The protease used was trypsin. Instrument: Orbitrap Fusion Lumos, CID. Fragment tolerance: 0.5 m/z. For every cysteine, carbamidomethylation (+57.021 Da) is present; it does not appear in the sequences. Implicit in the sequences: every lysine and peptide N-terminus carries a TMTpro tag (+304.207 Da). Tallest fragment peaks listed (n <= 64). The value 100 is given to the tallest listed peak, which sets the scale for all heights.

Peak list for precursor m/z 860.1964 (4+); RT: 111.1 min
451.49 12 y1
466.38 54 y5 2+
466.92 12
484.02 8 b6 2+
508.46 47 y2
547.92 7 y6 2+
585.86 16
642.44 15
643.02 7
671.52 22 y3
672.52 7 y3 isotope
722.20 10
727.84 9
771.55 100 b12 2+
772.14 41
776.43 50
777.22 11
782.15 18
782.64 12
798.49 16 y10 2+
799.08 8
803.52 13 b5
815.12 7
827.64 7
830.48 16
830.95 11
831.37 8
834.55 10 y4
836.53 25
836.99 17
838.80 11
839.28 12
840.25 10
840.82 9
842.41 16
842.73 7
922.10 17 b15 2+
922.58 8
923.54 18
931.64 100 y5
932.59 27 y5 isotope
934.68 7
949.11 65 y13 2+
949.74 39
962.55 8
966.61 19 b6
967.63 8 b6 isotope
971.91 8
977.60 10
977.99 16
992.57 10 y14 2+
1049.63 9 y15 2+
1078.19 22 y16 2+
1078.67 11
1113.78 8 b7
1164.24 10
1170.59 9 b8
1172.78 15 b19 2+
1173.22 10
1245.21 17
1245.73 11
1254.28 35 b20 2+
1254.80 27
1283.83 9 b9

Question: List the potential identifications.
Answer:
1) VGNVEYFGLGNSPGFPLQYYPYYGK 99%

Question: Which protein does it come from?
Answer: Sodium/potassium-transporting ATPase subunit beta-1 (ATP1B1, P05026), residues 224 to 248.